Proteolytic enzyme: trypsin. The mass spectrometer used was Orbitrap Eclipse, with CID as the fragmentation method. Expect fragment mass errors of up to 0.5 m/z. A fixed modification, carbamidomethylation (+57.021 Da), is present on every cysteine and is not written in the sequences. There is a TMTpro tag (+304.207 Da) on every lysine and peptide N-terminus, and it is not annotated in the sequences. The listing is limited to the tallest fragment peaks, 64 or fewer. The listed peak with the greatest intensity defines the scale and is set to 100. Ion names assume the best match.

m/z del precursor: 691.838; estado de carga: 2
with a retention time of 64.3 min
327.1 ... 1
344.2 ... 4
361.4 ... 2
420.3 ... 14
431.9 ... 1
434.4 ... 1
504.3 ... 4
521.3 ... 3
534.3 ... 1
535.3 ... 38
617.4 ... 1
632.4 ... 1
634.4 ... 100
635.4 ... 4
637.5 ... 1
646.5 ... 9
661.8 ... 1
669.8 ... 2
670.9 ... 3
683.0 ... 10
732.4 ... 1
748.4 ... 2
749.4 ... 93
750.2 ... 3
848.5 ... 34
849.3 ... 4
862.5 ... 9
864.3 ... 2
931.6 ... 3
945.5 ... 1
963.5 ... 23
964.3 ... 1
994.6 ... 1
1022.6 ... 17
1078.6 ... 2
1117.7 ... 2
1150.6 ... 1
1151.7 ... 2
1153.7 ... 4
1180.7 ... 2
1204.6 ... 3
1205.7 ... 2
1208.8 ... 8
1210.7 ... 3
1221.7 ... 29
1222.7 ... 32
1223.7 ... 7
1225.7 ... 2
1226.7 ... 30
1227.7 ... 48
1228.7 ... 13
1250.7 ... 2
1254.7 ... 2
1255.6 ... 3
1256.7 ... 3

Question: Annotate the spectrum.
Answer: 521.3 (y(3) +CWR), 749.4 (y(5) +DL), 848.5 (y(6) +V), 963.5 (y(7) +D), 420.3 (b(1) +D), 535.3 (b(2) +D), 862.5 (b(5) +VDL), 1022.6 (b(6) +C), 1208.8 (b(7) +W), 344.2 (y(2)-NH3), 504.3 (y(3)-NH3), 634.4 (y(4) or b(3)), 683.0 (p-H2O 2+), 849.3 (y(6) M+1)

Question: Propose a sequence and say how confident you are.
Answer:
* DDVDLCWR, 99%

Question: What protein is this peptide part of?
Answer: Family 2 glycosyl transferase (DEJ46_24455, A0A5P2AW60), residues 235 to 242 (shared; other genes: 5).

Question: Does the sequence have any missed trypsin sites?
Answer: No, none.

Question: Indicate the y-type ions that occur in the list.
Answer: y3, y5, y6 and y7.